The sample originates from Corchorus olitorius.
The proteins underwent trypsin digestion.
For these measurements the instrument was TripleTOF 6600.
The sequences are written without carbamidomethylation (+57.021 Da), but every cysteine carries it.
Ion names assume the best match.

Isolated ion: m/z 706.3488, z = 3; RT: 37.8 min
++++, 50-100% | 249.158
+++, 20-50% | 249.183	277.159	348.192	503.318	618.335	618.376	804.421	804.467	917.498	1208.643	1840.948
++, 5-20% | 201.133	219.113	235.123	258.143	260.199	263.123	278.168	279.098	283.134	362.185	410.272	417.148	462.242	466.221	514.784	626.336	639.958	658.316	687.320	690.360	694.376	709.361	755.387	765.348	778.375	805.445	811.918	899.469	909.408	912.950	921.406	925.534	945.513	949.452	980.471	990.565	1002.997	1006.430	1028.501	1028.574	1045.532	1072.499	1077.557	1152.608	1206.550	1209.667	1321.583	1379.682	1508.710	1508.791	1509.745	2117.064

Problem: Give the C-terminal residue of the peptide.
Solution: K, that is, lysine.

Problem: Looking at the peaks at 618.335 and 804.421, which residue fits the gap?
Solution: That is a gap of 186.086, so it matches tryptophan (W) (residue mass 186.079).

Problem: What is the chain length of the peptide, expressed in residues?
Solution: The peptide is 17 residues long.

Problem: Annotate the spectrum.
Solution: 219.113 (int. AF), 249.158 (a2), 260.199 (y2), 277.159 (b2), 348.192 (b3), 503.318 (y4), 514.784 (y8-NH3++), 618.335 (y5), 690.360 (y11++), 804.421 (y6), 811.918 (y13++), 899.469 (y7-H2O), 909.408 (b8), 917.498 (y7), 1028.574 (y8-NH3), 1045.532 (y8), 1072.499 (b9), 1208.643 (y9), 1379.682 (y11), 1508.710 (y12), 1840.948 (y15)

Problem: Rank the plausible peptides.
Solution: IYAFNEGNYQLWDDKLK
Certainty: almost certain, 99%

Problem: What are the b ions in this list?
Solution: b2, b3, b8 and b9.

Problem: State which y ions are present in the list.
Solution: y2, y4, y5, y6, y7, y8, y9, y11, y12, y13 and y15.

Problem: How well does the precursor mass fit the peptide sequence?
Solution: Calculated m/z 706.3495 implies an error of -0.9 ppm.

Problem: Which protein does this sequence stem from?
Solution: fructose-bisphosphatase (COLO4_14651, A0A1R3JRM5), residues 274 to 290.